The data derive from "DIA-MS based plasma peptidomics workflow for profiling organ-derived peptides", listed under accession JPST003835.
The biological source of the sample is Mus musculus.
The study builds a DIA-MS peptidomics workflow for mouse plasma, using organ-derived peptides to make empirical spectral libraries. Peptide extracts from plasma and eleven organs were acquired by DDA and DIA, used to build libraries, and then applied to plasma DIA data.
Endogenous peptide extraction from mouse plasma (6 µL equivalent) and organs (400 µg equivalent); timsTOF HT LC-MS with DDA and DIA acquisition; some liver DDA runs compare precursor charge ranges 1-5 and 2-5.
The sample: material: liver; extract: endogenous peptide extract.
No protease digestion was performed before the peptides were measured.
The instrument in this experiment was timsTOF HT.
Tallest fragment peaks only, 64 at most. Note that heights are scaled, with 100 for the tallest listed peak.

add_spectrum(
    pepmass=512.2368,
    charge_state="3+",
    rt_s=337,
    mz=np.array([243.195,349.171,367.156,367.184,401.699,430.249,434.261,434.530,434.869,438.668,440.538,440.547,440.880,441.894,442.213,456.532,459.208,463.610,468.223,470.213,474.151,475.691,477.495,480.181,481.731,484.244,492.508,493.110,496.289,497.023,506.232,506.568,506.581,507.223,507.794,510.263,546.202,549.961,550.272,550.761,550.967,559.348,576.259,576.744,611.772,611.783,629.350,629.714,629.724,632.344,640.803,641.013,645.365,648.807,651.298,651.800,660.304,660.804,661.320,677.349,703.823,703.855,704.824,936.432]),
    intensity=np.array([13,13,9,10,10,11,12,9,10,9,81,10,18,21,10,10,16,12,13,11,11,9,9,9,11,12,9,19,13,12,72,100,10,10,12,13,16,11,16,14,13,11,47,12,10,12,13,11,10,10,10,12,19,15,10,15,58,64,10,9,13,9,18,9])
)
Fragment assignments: 349.17 y3, 677.35 y6, 468.22 y8 2+, 576.26 y10 2+, 611.77 y11 2+, 660.30 y12 2+, 440.54 y12 3+, 703.82 y13 2+, 459.21 y8-H2O 2+, 651.30 y12-H2O 2+, 651.80 y12-NH3 2+, 367.16 b4-NH3, 648.81 b12-H2O 2+, 506.23 precursor-H2O 3+, 506.57 precursor-NH3 3+, 660.80 y12 2+ M+1
Ranked matches:
1. QSPASEEEKEAKSD | 0.99
Modifications: none
Calculated mass: 1533.6795 Da
Error: +5.9 ppm
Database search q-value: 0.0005
Protein match: Non-histone chromosomal protein HMG-14 (Hmgn1, P18608)
Protein positions: 83-96
Taxon: Mus musculus
Precursor neutral mass: 1533.689 Da
Stretches of unproven order: S5-E6, K9-A11, K12-D14